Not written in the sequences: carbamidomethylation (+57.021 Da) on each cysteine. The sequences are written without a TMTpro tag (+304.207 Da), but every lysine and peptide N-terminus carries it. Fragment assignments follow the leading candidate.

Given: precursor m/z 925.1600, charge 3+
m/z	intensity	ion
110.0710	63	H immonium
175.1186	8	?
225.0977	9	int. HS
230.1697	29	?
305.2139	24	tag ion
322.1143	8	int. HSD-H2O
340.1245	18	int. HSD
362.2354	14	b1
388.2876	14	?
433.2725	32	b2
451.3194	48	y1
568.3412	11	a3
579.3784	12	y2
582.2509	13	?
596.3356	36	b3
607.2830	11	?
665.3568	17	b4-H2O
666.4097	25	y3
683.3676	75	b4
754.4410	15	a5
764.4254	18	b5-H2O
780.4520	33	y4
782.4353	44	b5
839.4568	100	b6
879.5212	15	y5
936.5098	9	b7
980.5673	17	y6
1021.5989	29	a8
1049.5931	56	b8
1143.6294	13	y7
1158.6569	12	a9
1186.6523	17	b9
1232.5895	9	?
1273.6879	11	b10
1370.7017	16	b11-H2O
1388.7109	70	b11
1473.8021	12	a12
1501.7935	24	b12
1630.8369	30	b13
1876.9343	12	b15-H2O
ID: GAYSVGPLHSDLEYTVNSQK
Match probability: 99%
Mods: only the fixed ones
Monoisotopic mass: 2772.4580 Da
Intensity explained: 92%
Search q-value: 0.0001
Source protein: BOS complex subunit NOMO1 (Nomo1, Q6GQT9)
Precursor neutral mass: 2772.458 Da

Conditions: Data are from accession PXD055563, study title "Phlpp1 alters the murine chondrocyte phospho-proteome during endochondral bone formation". The material is from Mus musculus. Experimental condition: material: chondrocytes; extract: total protein (unenriched); fraction: 04. Protease used: trypsin. Mass spectrometer: Orbitrap Fusion Lumos.